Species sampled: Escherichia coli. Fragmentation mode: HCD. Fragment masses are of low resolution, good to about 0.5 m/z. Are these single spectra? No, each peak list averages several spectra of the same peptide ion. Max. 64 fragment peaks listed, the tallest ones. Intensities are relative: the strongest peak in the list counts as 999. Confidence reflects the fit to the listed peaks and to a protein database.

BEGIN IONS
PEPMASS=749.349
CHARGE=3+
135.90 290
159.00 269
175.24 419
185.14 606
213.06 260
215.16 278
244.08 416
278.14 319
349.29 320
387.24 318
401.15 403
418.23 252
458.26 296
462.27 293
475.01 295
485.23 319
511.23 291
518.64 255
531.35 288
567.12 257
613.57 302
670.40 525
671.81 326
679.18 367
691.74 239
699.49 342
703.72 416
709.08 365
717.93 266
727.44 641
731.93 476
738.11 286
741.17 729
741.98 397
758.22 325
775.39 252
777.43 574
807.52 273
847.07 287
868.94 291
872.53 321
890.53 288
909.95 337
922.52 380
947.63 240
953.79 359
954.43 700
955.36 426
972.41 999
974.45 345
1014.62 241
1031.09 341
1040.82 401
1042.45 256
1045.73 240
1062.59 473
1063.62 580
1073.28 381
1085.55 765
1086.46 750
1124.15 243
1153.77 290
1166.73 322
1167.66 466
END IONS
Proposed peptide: DGVMHTDDTLVDGLEADIAMK
Confidence in the match: 99%
Close rivals: none close
Elemental formula: C93H152N24O36S2
Calculated monoisotopic mass: 2245.0242 Da
Intensity explained: 22%
Cleavages seen: 10 of 20
Taxon: Escherichia coli
Order taken from the database: D1-M4, H5-T9, E15-D17, M20-K21
Peaks accounted for:
| m/z | ion |
|---|---|
| 244.08 | a3 |
| 278.14 | y2 |
| 349.29 | y3 |
| 462.27 | y4 |
| 679.18 | b13 2+ |
| 777.43 | y7 |
| 890.53 | y8 |
| 922.52 | y17 2+ |
| 947.63 | y9 |
| 972.41 | b9 |
| 1062.59 | y10 |
| 1085.55 | b10 |